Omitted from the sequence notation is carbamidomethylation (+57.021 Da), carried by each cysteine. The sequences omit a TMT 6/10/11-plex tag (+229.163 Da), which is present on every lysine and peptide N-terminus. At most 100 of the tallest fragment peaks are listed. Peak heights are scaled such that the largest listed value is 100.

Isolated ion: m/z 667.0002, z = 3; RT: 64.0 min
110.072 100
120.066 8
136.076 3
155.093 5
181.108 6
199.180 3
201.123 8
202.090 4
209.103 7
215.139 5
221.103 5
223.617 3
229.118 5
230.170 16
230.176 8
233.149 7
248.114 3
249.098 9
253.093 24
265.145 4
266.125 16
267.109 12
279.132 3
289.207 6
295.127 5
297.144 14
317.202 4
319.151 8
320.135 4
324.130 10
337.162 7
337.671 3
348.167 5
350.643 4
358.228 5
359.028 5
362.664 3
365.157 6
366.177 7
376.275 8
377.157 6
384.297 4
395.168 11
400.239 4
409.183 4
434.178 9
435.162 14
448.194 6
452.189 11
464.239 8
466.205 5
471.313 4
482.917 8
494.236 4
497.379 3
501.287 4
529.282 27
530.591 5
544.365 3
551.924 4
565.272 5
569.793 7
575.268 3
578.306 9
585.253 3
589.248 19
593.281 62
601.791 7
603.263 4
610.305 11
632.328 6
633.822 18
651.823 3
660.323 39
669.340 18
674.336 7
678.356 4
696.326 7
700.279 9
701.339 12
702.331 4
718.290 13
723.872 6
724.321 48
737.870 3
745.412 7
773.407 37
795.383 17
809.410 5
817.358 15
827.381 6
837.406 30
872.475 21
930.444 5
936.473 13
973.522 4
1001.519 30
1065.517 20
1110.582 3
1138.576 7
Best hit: SM(+15.99)EMLVEHQAHDILT - 0.99
Mods: oxidation on M2; Elemental formula: C82[13C]4H140N21[15N]O28S2; Monoisotopic mass: 1997.9753 Da; Matched intensity: 57%; Cleavages seen: 12 of 14; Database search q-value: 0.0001; From protein: 26S proteasome non-ATPase regulatory subunit 13 (PSMD13, Q9UNM6); Residues: 362-376; Observed mass: 1997.979 Da
Peak labels:
110.072	Imm-H
120.066	y1
215.139	y2-H2O
230.170	cleaved tag
233.149	y2
289.207	a1
317.202	b1
324.130	AHD internal
337.162	HQA internal
348.167	VEH-H2O internal
366.177	VEH internal
377.157	EHQ-H2O internal
395.168	EHQ internal
400.239	b2-CH4SO
452.189	QAHD internal
464.239	b2
466.205	EHQA internal
494.236	VEHQ internal
529.282	b3-CH4SO
575.268	b3-H2O
593.281	b3
601.791	b8(2+)
660.323	b4-CH4SO
696.326	a4
701.339	b10(2+)
724.321	b4
773.407	b5-CH4SO
809.410	a5
827.381	b12(2+)
837.406	b5
872.475	b6-CH4SO
936.473	b6
1001.519	b7-CH4SO
1065.517	b7
1138.576	b8-CH4SO

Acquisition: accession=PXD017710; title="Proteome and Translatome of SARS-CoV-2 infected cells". The sample was sourced from Homo sapiens. Experimental condition: run type: fraction series; material: cells; fraction: 3. enzyme=trypsin. Setup: Q Exactive HF, HCD.